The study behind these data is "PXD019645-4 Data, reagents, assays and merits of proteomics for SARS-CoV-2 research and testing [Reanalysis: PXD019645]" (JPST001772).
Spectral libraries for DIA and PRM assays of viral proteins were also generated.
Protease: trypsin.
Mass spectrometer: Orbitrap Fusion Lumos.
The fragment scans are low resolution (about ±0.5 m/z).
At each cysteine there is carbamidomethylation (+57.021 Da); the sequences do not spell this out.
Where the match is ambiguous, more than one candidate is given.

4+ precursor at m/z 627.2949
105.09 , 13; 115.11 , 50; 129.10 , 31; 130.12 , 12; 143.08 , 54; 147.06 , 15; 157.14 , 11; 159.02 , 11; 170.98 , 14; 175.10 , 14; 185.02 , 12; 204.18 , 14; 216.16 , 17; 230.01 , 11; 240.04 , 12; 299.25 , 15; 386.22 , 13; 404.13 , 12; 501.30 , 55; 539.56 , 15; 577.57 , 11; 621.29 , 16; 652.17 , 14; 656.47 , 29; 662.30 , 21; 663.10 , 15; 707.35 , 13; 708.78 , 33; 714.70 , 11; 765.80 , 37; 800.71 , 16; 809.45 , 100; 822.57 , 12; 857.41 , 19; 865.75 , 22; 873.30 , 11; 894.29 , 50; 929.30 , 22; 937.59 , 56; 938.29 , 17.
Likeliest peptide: AASSTSQSGLSNSSHNCSNKPSIGK 99%
Molecular formula: C98H164N34O41S; Theoretical neutral mass: 2505.1514 Da; Bonds covered: 12 of 24; Observed mass: 2505.150 Da; Stretches of unproven order: S4-Q7, L10-S11, H15-K20, S22-I23
Ion assignments: a2 115.11 | y1-H2O 129.10 | b2 143.08 | y1 147.06 | y3++ or b4++ 159.02 | y2 204.18 | b3 230.01 | y3-H2O or b4-H2O 299.25 | y4-H2O 386.22 | y4 404.13 | y5 501.30 | y16+++ 577.57 | y11++ 621.29 | y13++ 708.78 | y14++ 765.80 | y16++ 865.75 | b10-NH3 or b18-H2O++ 873.30 | y17++ 894.29 | y18++ 937.59